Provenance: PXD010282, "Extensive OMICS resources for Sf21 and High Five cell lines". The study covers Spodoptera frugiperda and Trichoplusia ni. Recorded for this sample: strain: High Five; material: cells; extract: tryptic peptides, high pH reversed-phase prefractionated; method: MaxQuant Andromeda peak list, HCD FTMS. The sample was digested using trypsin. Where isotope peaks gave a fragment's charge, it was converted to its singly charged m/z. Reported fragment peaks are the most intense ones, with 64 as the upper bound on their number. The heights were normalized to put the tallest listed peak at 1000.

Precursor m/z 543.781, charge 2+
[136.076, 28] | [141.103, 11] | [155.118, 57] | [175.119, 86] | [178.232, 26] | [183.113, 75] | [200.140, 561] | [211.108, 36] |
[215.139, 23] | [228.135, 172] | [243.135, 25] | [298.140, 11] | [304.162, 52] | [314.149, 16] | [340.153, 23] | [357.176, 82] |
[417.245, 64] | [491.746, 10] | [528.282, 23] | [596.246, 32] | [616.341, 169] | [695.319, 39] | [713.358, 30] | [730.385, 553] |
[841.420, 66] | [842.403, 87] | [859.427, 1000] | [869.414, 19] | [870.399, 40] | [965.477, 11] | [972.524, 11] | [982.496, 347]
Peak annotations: 175.119 [y1], 200.140 [a2], 211.108 [b2-17], 215.139 [int LE-28], 228.135 [b2], 243.135 [int LE], 304.162 [y2], 314.149 [int NAQ], 340.153 [b3-17], 357.176 [b3], 417.245 [y3], 528.282 [y4-17], 616.341 [y5], 713.358 [y6-17], 730.385 [y6], 841.420 [y7-18], 842.403 [y7-17], 859.427 [y7]
Possible peptides:
#1 NLENAQIER (prob. 99%)
Molecular formula: C44H75N15O17 | Matched intensity: 81% | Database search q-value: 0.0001 | From protein: AFG3-like protein 2 (LOC113499196, A0A7E5W568) | Location: 197-205 | Organism: Trichoplusia ni | Measured neutral mass: 1085.547 Da